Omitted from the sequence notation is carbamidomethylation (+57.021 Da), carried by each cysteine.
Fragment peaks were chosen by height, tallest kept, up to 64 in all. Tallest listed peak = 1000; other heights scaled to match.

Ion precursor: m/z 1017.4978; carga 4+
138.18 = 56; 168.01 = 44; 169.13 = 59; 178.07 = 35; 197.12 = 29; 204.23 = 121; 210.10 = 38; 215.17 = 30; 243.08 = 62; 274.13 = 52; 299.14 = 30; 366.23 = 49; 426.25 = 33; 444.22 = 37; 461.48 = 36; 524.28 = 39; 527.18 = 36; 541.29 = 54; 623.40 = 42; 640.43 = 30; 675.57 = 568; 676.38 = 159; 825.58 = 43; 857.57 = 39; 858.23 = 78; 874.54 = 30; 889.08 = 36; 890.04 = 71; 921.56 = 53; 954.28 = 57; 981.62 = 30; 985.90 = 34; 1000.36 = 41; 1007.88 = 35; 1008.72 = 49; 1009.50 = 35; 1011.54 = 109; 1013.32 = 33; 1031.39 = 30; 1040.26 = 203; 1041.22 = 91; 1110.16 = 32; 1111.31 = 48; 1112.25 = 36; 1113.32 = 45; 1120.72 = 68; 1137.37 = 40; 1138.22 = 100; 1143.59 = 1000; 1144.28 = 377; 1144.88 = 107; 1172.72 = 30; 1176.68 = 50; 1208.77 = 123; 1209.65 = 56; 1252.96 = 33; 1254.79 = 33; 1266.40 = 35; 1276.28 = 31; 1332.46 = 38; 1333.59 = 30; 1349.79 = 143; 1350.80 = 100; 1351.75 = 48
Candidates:
- IESNPVPGGTYSALCIKDEEKPCGDPPSFPHTILQGR - 0.90
Calculated mass: 4065.9565 Da
Precursor error: +1.4 ppm
Intensity explained: 46%
Cleavages seen: 7 of 36
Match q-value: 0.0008
Fragment ions:
1143.59,y31+++
675.57,y12++
1349.79,y12
1208.77,y33+++
1144.88,b21++
1350.80,y12 isotope
890.04,y16++
243.08,b2
541.29,b5
921.56,y8
623.40,b6-NH3
524.28,b5-NH3
444.22,b4
461.48,y8++
640.43,b6

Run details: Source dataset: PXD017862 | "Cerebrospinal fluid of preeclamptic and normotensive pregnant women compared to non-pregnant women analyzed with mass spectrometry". Species sampled: Homo sapiens. Sample details: material: cerebrospinal fluid; clinical group: preeclampsia. Proteolytic enzyme: trypsin. The instrument in this experiment was Orbitrap Fusion Lumos. Low-resolution MS/MS; allow 0.5 m/z on fragment masses.